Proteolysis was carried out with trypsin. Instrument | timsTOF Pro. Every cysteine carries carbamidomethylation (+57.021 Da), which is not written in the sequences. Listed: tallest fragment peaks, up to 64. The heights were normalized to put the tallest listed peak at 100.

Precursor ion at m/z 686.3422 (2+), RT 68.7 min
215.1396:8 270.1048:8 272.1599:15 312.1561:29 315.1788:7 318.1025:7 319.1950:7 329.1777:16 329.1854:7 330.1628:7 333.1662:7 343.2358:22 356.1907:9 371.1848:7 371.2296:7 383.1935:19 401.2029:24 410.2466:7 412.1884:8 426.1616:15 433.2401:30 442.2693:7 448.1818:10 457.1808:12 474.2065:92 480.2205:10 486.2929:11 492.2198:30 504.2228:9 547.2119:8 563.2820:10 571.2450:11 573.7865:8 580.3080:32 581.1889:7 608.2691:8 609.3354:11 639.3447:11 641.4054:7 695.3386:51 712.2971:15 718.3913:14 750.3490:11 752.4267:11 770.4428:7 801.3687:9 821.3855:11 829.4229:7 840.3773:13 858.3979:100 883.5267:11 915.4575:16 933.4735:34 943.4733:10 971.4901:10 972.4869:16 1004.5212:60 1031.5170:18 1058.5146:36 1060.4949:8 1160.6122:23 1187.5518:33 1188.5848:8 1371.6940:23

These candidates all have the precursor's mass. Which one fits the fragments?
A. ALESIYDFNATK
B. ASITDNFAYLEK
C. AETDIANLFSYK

A

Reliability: 99%
Explained peaks: 319.20 (y3) | 433.24 (y4) | 580.31 (y5) | 695.34 (y6) | 858.40 (y7) | 971.49 (y8) | 1058.51 (y9) | 1187.55 (y10) | 401.20 (b4) | 563.28 (y5-NH3) | 383.19 (b4-H2O) | 312.16 (int LES-H2O) | 330.16 (int LES) | 448.18 (int DFNA)